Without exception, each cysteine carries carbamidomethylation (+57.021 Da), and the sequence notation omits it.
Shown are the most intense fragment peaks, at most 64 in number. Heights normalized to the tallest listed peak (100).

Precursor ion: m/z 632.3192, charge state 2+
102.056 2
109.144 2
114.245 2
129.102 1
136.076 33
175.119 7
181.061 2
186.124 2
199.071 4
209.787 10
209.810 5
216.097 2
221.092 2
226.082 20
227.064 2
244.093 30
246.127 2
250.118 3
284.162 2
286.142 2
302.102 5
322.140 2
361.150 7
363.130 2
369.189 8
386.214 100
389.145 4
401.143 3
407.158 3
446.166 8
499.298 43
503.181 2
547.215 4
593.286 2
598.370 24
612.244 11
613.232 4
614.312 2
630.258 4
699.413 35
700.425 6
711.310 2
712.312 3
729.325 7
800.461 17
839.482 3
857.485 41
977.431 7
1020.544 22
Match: ENYGTTVIPNR [99%]
Molecular formula: C54H86N16O19
Monoisotopic mass: 1262.6255 Da
Error: -1.3 ppm
Bond coverage: 8 of 10
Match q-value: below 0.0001
From protein: DNA-directed RNA polymerase subunit beta (rpoB, A0A3Q8CXX9)
Measured neutral mass: 1262.624 Da
Annotation:
102.056 2 a1
109.144 2 ?
114.245 2 ?
129.102 1 ?
136.076 33 Y immonium
175.119 7 y1
181.061 2 ?
186.124 2 ?
199.071 4 ?
209.787 10 ?
209.810 5 ?
216.097 2 a2
221.092 2 int YG
226.082 20 b2-H2O
227.064 2 b2-NH3
244.093 30 b2
246.127 2 ?
250.118 3 ?
284.162 2 ?
286.142 2 ?
302.102 5 ?
322.140 2 int YGT
361.150 7 ?
363.130 2 ?
369.189 8 y3-NH3
386.214 100 y3
389.145 4 b3-H2O
401.143 3 ?
407.158 3 b3
446.166 8 b4-H2O
499.298 43 y4
503.181 2 ?
547.215 4 b5-H2O
593.286 2 ?
598.370 24 y5
612.244 11 ?
613.232 4 ?
614.312 2 ?
630.258 4 ?
699.413 35 y6
700.425 6 ?
711.310 2 ?
712.312 3 ?
729.325 7 ?
800.461 17 y7
839.482 3 y8-H2O
857.485 41 y8
977.431 7 ?
1020.544 22 y9

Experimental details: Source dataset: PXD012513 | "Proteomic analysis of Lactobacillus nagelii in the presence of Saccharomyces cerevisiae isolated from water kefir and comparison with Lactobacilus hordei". Conditions of this sample: organism: Liquorilactobacillus hordei; strain: TMW 1.1822; material: whole culture cells; treatment: none (single culture); time: 10 hour; medium: water kefir medium. The digestion used trypsin. Fragmentation: HCD; instrument: Q Exactive HF.